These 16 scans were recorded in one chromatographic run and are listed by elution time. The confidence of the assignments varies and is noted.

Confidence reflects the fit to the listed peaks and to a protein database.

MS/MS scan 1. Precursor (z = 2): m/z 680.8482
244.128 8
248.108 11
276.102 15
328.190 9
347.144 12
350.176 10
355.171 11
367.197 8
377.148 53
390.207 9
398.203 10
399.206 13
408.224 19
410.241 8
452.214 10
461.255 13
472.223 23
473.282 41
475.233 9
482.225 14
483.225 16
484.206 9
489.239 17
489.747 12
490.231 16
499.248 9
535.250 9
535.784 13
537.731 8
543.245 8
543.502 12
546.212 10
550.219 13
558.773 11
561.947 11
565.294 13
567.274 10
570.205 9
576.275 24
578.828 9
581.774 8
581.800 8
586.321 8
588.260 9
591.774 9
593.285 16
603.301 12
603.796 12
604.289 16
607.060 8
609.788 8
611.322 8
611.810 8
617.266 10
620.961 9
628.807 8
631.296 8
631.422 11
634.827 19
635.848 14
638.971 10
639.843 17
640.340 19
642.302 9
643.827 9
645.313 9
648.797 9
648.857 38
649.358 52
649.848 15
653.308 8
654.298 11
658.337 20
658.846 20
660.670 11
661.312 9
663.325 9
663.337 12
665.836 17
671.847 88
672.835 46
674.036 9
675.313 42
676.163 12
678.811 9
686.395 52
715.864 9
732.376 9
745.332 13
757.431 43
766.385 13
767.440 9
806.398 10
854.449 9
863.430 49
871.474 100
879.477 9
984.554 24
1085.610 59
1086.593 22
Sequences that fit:
* (cam)-M(ox)ATLNANVQVAR 85%
* none of these 15%
Formula: C55H97N19O19S
Order taken from the database: N7-V8, Q9-R12
Marked peaks: 473.282: y4 | 686.395: y6 | 757.431: y7 | 871.474: y8 | 984.554: y9 | 1085.610: y10 | 578.828: y11^2+ | 276.102: b2 | 377.148: b3 | 490.231: b4 | 675.313: b6 | 854.449: y8-NH3 | 472.223: b4-H2O | 248.108: a2 | 648.857: parent-CH4SO^2+ | 671.847: parent-H2O^2+ | 649.358: parent-CH4SO^2+ isotope

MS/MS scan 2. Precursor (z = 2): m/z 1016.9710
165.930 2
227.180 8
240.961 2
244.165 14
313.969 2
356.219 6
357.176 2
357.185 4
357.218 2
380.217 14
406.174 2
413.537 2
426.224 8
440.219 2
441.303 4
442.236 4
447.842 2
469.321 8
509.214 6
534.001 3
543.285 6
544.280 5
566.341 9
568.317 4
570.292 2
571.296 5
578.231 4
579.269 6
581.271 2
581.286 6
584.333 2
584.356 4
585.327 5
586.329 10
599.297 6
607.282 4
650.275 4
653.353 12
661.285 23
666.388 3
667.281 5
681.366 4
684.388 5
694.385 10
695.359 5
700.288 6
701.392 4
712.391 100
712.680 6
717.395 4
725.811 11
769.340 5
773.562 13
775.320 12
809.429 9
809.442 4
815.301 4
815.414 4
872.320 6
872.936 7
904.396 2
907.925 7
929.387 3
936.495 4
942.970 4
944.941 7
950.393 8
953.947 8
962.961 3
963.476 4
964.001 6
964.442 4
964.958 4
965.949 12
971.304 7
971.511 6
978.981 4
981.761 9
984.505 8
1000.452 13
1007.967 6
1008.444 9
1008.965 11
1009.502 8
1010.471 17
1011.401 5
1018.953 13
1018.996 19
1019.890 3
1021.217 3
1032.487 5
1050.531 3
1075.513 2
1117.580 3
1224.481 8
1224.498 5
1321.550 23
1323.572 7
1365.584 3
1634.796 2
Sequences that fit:
* LLELDQPPQDDE(-h2o)DPDSPK 15%
* LLELDQPPQDDED(-h2o)PDSPK 15%
* none of these 70%
Too few site-determining ions to place the modification firmly.
Marked peaks under the best match: 244.165: y2 | 543.285: y5 | 769.340: y7 | 1224.498: y11 | 1321.550: y12 | 661.285: y12^2+ | 356.219: b3 | 584.333: b5 | 712.391: b6 | 809.442: b7 | 694.385: b6-H2O | 695.359: b6-NH3 | 1007.967: parent-H2O^2+ | 1008.444: parent-NH3^2+ | 357.176: internal LDQ

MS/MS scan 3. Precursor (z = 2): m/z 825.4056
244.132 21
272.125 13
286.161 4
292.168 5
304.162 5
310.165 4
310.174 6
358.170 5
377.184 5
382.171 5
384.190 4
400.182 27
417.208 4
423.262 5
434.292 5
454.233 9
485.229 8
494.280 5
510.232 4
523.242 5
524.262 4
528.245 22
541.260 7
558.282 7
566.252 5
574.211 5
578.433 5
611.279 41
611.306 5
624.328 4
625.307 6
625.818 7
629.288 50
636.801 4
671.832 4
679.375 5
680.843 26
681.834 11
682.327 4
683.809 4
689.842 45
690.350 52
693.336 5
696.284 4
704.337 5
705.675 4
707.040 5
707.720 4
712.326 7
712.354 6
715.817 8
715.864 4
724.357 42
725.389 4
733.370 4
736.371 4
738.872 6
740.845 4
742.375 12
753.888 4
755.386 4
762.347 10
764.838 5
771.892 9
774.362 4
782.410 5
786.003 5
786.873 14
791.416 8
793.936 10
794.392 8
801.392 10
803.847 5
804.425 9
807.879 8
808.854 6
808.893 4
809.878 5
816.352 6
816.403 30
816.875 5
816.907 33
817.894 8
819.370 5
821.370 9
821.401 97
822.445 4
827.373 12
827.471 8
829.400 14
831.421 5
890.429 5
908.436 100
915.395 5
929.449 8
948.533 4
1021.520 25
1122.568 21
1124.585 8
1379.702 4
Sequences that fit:
* (cam)-DVQQTLSPGDELYK 70%
* none of these 30%
Marked peaks: 310.174: y2 | 423.262: y3 | 724.357: y6 | 821.401: y7 | 908.436: y8 | 1021.520: y9 | 1122.568: y10 | 625.818: y11^2+ | 689.842: y12^2+ | 272.125: b2 | 400.182: b3 | 528.245: b4 | 629.288: b5 | 742.375: b6 | 829.400: b7 | 292.168: y2-H2O | 890.429: y8-H2O | 680.843: y12-H2O^2+ | 382.171: b3-H2O | 510.232: b4-H2O | 611.279: b5-H2O | 244.132: a2 | 816.403: parent-H2O^2+ | 358.170: internal QQT | 690.350: y12^2+ isotope | 816.907: parent-H2O^2+ isotope

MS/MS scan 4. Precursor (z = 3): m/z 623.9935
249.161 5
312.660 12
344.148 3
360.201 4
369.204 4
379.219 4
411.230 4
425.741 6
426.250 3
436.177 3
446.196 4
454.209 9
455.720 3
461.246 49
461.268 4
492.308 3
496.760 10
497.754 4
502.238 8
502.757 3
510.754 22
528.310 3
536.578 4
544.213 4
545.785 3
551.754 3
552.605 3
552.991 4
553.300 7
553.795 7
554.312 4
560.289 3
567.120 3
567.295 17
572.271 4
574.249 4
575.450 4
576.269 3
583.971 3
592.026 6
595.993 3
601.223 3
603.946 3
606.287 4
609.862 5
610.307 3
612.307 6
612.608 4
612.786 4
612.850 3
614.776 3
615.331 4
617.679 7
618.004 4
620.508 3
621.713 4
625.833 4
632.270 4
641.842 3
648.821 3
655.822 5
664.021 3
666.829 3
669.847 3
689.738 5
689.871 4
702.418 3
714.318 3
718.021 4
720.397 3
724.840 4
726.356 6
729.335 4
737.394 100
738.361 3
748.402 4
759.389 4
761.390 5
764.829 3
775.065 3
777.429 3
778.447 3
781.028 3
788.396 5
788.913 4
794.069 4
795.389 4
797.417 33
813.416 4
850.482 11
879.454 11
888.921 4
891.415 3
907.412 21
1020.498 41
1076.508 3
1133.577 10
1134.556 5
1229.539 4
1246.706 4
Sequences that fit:
* LYNTK(cam)DDLLLYTNAR 35%
* LYNTKDD(cam)LLLYTNAR 20%
* LYNTKD(cam)DLLLYTNAR 20%
* none of these 25%
Too few site-determining ions to place the modification firmly.
Marked peaks under the best match: 360.201: y3 | 461.246: y4 | 312.660: y5^2+ | 737.394: y6 | 369.204: y6^2+ | 850.482: y7 | 425.741: y7^2+ | 689.871: y11^2+ | 797.417: y13^2+ | 907.412: b7 | 454.209: b7^2+ | 1020.498: b8 | 510.754: b8^2+ | 1133.577: b9 | 567.295: b9^2+ | 788.396: y13-H2O^2+ | 788.913: y13-NH3^2+ | 502.238: b8-NH3^2+ | 615.331: b10-NH3^2+ | 249.161: a2 | 344.148: internal DDL

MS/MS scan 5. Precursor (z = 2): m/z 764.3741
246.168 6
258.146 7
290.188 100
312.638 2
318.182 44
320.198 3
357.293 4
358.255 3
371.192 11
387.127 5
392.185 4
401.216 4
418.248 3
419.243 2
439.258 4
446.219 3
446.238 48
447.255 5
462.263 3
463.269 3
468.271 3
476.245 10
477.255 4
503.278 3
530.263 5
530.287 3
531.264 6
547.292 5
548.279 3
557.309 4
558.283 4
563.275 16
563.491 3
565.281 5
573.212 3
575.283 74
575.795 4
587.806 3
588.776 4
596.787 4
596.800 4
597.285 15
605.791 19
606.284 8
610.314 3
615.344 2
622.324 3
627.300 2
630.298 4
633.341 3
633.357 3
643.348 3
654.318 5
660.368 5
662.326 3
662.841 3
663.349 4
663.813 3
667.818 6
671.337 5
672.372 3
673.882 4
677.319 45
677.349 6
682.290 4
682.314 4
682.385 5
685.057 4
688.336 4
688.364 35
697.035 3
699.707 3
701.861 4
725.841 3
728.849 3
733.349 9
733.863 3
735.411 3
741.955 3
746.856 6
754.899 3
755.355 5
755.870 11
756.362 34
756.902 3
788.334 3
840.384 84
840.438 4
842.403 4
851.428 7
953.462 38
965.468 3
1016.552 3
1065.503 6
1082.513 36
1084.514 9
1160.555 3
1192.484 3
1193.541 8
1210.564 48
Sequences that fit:
* (cam)-FLQEIYNSNSQK 85%
* none of these 15%
Formula: C67H102N18O23
Order taken from the database: N9-K12
Marked peaks: 476.245: y4 | 563.275: y5 | 677.319: y6 | 840.384: y7 | 953.462: y8 | 1082.513: y9 | 1210.564: y10 | 605.791: y10^2+ | 662.326: y11^2+ | 318.182: b2 | 446.238: b3 | 575.283: b4 | 688.364: b5 | 851.428: b6 | 965.468: b7 | 258.146: y2-NH3 | 1193.541: y10-NH3 | 596.787: y10-H2O^2+ | 671.337: b5-NH3 | 290.188: a2 | 418.248: a3 | 660.368: a5 | 755.870: parent-NH3^2+ | 371.192: internal LQE

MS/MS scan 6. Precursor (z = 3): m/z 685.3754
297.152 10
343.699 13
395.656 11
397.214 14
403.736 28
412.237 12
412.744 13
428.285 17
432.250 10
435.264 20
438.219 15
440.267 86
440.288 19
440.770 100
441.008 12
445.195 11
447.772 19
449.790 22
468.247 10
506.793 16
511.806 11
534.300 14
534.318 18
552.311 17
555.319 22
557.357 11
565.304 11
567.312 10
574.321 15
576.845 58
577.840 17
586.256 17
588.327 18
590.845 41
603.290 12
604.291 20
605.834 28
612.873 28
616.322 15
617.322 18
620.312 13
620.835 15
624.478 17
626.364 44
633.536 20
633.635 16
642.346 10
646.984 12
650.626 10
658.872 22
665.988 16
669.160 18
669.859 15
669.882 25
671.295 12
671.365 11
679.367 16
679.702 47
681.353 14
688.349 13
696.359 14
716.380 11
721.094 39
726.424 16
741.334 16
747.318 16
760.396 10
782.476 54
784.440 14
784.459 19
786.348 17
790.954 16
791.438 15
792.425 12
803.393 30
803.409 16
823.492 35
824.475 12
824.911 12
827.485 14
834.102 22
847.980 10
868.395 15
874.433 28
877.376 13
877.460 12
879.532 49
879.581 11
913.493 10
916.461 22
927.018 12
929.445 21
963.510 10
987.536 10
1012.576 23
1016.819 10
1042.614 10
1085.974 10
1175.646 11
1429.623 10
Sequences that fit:
* KARPQELPFLASIQ(deam)NQGR 40%
* KARPQELPFLASIQNQ(deam)GR 35%
* KARPQELPFLASIQN(deam)QGR 25%
Too few site-determining ions to place the modification firmly.
Marked peaks under the best match: 603.290: y5 | 716.380: y6 | 803.393: y7 | 874.433: y8 | 987.536: y9 | 616.322: y11^2+ | 963.510: y17^2+ | 823.492: b7 | 412.237: b7^2+ | 534.300: b9^2+ | 590.845: b10^2+ | 626.364: b11^2+ | 669.882: b12^2+ | 726.424: b13^2+ | 790.954: b14^2+ | 847.980: b15^2+ | 586.256: y5-NH3 | 792.425: y14-H2O^2+ | 403.736: b7-NH3^2+ | 679.367: parent-H2O^3+ | 679.702: parent-NH3^3+ | 468.247: internal PQEL

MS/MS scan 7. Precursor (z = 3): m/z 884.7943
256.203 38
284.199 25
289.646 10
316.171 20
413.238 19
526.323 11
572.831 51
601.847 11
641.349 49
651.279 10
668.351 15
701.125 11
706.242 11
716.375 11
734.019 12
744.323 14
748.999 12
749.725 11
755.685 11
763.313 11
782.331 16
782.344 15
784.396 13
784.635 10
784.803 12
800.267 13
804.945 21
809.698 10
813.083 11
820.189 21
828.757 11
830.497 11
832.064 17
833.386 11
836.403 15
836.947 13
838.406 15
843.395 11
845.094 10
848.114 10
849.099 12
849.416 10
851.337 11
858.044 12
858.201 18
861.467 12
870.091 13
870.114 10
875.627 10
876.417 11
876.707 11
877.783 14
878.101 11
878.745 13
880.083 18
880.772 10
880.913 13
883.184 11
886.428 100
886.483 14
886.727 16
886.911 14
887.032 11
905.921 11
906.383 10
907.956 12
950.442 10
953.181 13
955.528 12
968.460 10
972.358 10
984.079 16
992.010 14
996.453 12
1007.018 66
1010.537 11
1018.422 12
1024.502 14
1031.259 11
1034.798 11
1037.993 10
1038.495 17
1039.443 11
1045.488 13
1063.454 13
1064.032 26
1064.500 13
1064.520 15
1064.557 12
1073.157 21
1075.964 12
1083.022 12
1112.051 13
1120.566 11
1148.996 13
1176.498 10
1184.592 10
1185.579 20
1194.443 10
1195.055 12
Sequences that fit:
* (cam)-LLELDPTPNDDLDPGTRKPVSFR 40%
* none of these 60%
Marked peaks: 572.831: y10^2+ | 1064.032: y19^2+ | 1120.566: y20^2+ | 284.199: b2 | 413.238: b3 | 526.323: b4 | 641.349: b5 | 1112.051: y20-NH3^2+ | 1064.520: b19-NH3^2+ | 256.203: a2

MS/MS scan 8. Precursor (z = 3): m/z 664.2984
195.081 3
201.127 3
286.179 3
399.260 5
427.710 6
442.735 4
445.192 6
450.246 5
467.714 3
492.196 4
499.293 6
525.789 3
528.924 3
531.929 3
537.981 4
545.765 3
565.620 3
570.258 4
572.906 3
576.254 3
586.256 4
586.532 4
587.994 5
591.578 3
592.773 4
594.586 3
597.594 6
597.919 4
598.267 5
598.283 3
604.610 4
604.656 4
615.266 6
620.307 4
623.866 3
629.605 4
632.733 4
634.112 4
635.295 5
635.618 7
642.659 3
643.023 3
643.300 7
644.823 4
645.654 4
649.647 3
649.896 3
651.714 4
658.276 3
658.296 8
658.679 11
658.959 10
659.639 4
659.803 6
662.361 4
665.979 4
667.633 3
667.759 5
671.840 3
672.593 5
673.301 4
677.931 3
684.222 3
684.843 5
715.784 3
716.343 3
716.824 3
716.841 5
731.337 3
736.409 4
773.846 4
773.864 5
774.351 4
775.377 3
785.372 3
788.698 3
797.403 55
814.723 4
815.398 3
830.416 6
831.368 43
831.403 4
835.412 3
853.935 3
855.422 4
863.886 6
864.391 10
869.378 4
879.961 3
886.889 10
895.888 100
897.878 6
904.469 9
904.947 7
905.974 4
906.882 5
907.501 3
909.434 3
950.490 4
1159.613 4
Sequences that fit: unassigned

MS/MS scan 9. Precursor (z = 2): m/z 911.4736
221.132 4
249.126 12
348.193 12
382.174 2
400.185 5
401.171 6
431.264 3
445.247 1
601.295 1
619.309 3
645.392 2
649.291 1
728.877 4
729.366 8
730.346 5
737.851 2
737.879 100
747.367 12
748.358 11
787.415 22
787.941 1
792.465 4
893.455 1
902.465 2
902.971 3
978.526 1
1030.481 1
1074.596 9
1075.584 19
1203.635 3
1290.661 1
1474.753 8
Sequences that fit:
* TFVPSSQPGQ(deam)FTLGNIK 95%
Formula: C83H128N20O26
Order taken from the database: T1-F2, G9-Q10, T12-L13, G14-K17
Marked peaks: 431.264: y4 | 645.392: y6 | 792.465: y7 | 978.526: y9 | 1075.584: y10 | 1203.635: y11 | 1290.661: y12 | 1474.753: y14 | 737.879: y14^2+ | 787.415: y15^2+ | 249.126: b2 | 348.193: b3 | 445.247: b4 | 619.309: b6 | 747.367: b7 | 1030.481: b10 | 728.877: y14-H2O^2+ | 601.295: b6-H2O | 729.366: b7-H2O | 730.346: b7-NH3 | 221.132: a2 | 902.465: parent-H2O^2+ | 902.971: parent-NH3^2+ | 400.185: internal PSSQ

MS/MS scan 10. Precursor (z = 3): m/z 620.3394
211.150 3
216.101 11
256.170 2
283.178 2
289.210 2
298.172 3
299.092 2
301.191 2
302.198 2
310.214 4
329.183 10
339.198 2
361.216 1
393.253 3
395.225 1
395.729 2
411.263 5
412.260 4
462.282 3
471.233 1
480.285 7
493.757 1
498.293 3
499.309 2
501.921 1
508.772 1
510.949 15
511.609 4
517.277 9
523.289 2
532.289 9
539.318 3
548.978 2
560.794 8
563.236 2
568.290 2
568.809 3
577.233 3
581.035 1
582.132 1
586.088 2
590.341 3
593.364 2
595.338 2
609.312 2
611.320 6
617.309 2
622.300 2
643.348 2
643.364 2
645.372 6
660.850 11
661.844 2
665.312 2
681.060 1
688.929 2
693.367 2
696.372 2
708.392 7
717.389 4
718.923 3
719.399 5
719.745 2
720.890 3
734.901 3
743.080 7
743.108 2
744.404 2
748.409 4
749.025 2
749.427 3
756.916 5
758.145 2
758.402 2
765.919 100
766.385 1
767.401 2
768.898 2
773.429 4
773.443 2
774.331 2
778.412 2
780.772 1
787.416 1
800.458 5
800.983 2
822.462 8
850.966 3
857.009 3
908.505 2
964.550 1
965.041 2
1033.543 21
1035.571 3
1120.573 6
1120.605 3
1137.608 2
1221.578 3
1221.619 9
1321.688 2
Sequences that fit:
* (cam)-TGIPIVTSPYQIHFTK 85%
* none of these 15%
Formula: C87H135N21O24
Order taken from the database: P9-Y10, F14-K16
Marked peaks: 395.225: y3 | 532.289: y4 | 645.372: y5 | 773.429: y6 | 1033.543: y8 | 517.277: y8^2+ | 1120.573: y9 | 560.794: y9^2+ | 1221.619: y10 | 611.320: y10^2+ | 660.850: y11^2+ | 717.389: y12^2+ | 765.919: y13^2+ | 510.949: y13^3+ | 822.462: y14^2+ | 850.966: y15^2+ | 216.101: b2 | 329.183: b3 | 539.318: b5 | 508.772: y8-NH3^2+ | 708.392: y12-H2O^2+ | 756.916: y13-H2O^2+ | 301.191: a3 | 310.214: internal PIV | 411.263: internal PIVT | 498.293: internal PIVTS

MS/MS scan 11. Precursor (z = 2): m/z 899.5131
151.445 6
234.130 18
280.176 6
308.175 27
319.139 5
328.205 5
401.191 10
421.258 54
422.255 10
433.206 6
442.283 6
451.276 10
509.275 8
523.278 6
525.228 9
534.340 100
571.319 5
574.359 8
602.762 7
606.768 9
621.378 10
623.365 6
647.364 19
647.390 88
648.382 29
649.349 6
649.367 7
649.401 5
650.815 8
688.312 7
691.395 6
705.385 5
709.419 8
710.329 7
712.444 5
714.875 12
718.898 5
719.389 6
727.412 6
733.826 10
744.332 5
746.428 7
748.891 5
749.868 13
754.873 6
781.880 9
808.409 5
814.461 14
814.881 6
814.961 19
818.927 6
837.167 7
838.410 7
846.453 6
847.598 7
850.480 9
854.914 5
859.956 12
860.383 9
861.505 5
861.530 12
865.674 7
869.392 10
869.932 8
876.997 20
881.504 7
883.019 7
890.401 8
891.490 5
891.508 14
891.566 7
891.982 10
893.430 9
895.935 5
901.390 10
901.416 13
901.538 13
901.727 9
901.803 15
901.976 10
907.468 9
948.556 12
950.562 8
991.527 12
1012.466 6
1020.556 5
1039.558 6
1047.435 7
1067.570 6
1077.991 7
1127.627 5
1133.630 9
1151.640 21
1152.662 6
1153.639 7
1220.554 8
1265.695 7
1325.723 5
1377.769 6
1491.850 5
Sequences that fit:
* (cam)-IHLISTQSTIPYVLR 85%
* none of these 15%
Formula: C82H136N22O23
Order taken from the database: T6-Q7, T9-I10, P11-R15
Marked peaks: 647.390: y5 | 861.530: y7 | 948.556: y8 | 1377.769: y12 | 814.461: y14^2+ | 308.175: b2 | 421.258: b3 | 534.340: b4 | 621.378: b5 | 850.480: b7 | 1151.640: b10 | 422.255: y7-H2O^2+ | 1020.556: b9-H2O | 1133.630: b10-H2O | 280.176: a2 | 814.961: y14^2+ isotope

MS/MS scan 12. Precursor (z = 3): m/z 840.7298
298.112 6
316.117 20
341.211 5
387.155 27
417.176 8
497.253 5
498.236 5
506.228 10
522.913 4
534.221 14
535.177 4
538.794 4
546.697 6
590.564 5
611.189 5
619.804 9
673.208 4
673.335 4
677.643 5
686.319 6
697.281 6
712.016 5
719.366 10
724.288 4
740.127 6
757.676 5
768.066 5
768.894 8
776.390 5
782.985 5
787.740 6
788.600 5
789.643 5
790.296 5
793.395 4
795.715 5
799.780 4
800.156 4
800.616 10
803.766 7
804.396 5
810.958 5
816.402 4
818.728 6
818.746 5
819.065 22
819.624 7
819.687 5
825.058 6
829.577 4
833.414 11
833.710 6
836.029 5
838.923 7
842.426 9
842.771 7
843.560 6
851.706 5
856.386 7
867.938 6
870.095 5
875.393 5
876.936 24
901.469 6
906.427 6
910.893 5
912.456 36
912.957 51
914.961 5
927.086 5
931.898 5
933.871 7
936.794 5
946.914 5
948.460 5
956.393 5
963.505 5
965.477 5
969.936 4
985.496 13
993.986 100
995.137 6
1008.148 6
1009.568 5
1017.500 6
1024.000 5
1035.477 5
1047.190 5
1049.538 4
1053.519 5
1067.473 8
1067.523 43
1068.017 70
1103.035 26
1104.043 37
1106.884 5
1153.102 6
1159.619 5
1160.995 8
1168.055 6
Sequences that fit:
* DAEAFYASEVLSTNFKDS(fo)EAAVK 15%
* DAEAFYASEVLS(fo)TNFKDSEAAVK 10%
* DAEAFYASEVLST(fo)NFKDSEAAVK 5%
* none of these 70%
Too few site-determining ions to place the modification firmly.
Marked peaks under the best match: 719.366: y13^2+ | 768.894: y14^2+ | 833.414: y15^2+ | 876.936: y16^2+ | 912.456: y17^2+ | 993.986: y18^2+ | 1067.523: y19^2+ | 1103.035: y20^2+ | 316.117: b3 | 387.155: b4 | 534.221: b5 | 697.281: b6 | 867.938: y16-H2O^2+ | 506.228: a5 | 912.957: y17^2+ isotope | 1068.017: y19^2+ isotope

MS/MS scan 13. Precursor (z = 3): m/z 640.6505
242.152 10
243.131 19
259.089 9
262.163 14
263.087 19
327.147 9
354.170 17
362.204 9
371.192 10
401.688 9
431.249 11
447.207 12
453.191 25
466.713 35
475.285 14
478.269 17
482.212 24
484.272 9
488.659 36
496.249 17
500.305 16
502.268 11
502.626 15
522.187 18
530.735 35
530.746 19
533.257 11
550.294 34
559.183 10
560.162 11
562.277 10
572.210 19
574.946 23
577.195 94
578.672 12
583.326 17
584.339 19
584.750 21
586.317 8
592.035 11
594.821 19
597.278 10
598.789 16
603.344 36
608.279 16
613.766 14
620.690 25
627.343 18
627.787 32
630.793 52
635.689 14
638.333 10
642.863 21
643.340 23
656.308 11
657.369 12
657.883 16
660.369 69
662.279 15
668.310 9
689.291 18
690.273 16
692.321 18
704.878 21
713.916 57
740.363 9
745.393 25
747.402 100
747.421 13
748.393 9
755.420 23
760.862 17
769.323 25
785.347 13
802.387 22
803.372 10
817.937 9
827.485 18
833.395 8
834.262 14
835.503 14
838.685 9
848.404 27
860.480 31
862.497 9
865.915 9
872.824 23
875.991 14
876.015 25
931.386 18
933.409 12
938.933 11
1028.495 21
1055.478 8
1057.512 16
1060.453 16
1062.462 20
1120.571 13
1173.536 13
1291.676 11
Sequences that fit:
* N(deam)M(ox)ADQIIQEISGQIQSK 85%
* NM(ox)ADQ(deam)IIQEISGQIQSK 15%
Too few site-determining ions to place the modification firmly.
Formula: C79H134N22O31S
Order taken from the database: N1-Q5, Q8-E9, Q15-K17
Marked peaks under the best match: 362.204: y3 | 475.285: y4 | 603.344: y5 | 660.369: y6 | 747.402: y7 | 860.480: y8 | 577.195: b5 | 690.273: b6 | 803.372: b7 | 1060.453: b9 | 1173.536: b10 | 586.317: y5-NH3 | 643.340: y6-NH3 | 550.294: y10-H2O^2+ | 559.183: b5-H2O | 560.162: b5-NH3 | 785.347: b7-H2O | 662.279: a6 | 371.192: internal IQE | 484.272: internal IIQE

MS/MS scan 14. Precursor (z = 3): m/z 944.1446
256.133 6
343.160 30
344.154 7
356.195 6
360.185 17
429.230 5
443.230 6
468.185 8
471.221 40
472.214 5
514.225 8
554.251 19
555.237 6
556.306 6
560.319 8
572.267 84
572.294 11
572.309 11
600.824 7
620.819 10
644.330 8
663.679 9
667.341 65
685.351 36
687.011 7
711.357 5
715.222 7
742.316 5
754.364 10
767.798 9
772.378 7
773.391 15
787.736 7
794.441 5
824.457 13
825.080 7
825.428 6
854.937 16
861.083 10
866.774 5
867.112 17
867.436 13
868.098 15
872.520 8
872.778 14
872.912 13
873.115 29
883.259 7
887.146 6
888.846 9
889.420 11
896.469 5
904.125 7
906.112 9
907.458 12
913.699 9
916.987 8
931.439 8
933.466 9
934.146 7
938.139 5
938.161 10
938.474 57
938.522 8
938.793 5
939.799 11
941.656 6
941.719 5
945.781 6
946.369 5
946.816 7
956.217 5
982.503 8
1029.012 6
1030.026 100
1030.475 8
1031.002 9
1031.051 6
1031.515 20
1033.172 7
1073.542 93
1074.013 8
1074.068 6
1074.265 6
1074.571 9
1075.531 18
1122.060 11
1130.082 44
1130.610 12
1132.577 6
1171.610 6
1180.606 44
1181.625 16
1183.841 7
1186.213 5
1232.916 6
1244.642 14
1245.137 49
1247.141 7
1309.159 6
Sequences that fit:
* DVQQTLSPGDELYKIIQQW(ox)PHYR 30%
* DVQQTLSP(ox)GDELYKIIQQWPHYR 5%
* none of these 65%
Too few site-determining ions to place the modification firmly.
Marked peaks under the best match: 572.294: y4 | 1030.475: y7 | 1030.026: y16^2+ | 1073.542: y17^2+ | 1180.606: y19^2+ | 1244.642: y20^2+ | 872.778: y21^3+ | 343.160: b3 | 471.221: b4 | 572.267: b5 | 685.351: b6 | 772.378: b7 | 1029.012: b18^2+ | 1130.082: b19^2+ | 1247.141: b21^2+ | 1171.610: y19-H2O^2+ | 554.251: b5-H2O | 555.237: b5-NH3 | 667.341: b6-H2O | 754.364: b7-H2O | 938.139: parent-H2O^3+ | 938.474: parent-NH3^3+ | 356.195: internal VQQ | 873.115: y21^3+ isotope

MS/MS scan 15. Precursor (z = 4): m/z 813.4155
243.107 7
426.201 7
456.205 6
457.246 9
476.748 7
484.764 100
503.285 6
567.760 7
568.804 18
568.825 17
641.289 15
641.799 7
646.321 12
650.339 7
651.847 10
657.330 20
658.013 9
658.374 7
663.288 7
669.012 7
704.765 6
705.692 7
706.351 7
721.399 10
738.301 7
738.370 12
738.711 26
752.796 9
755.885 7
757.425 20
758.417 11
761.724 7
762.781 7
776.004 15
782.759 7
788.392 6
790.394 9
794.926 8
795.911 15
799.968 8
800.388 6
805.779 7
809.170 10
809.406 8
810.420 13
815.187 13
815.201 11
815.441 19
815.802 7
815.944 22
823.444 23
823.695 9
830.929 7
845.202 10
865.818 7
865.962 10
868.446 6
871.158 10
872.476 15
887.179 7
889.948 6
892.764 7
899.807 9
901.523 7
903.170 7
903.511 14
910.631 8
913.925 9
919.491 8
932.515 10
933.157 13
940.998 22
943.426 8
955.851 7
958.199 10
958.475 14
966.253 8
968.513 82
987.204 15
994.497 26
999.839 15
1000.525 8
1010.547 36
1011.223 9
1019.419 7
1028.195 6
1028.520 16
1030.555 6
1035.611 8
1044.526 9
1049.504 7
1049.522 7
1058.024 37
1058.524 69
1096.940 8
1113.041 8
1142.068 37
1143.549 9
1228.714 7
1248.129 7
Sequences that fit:
* APSAEVEM(diox)TAYVILAHVTAQPAPNPEDLKR 35%
* none of these 65%
Marked peaks: 757.425: y6 | 968.513: y8 | 484.764: y8^2+ | 568.804: y10^2+ | 872.476: y16^2+ | 1028.195: y28^3+ | 456.205: b5 | 1019.419: b10 | 958.475: b18^2+ | 1058.024: b20^2+ | 1142.068: b22^2+ | 1049.504: b20-NH3^2+ | 809.170: parent-NH3^4+ | 1058.524: b20^2+ isotope

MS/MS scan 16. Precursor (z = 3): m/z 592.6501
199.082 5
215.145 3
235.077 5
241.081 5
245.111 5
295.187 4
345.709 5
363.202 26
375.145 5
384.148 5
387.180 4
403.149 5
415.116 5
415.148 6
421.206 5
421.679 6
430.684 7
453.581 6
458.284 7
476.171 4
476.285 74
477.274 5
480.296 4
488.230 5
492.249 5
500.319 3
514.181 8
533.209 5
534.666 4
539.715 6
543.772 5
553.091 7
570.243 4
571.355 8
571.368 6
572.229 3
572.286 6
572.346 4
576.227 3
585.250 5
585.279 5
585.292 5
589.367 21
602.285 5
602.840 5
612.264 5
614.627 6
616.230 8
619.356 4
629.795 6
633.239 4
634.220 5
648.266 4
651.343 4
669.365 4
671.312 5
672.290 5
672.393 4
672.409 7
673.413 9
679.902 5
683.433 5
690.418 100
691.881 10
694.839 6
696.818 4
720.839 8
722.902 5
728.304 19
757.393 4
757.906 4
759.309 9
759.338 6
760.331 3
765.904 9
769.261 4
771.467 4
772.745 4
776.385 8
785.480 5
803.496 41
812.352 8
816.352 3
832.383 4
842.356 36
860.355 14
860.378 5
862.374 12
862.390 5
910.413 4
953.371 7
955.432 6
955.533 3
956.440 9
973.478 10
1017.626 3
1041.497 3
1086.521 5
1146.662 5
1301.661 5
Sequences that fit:
* (cam)-GLGTDEETILTLLTSR 50%
* GLGTD(cam)EETILTLLTSR 5%
* none of these 45%
Too few site-determining ions to place the modification firmly.
Marked peaks under the best match: 363.202: y3 | 476.285: y4 | 589.367: y5 | 295.187: y5^2+ | 690.418: y6 | 345.709: y6^2+ | 803.496: y7 | 1017.626: y9 | 1146.662: y10 | 759.309: b7 | 860.355: b8 | 1086.521: b10 | 571.355: y5-H2O | 572.346: y5-NH3 | 672.409: y6-H2O | 785.480: y7-H2O | 500.319: y9-H2O^2+ | 765.904: y14-H2O^2+ | 612.264: b6-H2O | 842.356: b8-H2O | 955.432: b9-H2O

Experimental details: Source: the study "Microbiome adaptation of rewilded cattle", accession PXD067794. Sample: Bos taurus. The study examines the gut microbiome of a herd of rewilded cattle foraging on forest plants, grasses and seaweeds, using metagenomics, metaproteomics and plant DNA sequencing. Faecal samples from one collection period were analysed by metaproteomics to see which forages are digested and how microbial functions look. Experimental condition: material: feces; setting: rewilded free-ranging herd, forest and coastal foraging; extract: microbial cell protein, in-gel tryptic digest. The proteins were cleaved with trypsin. Measured on timsTOF Pro.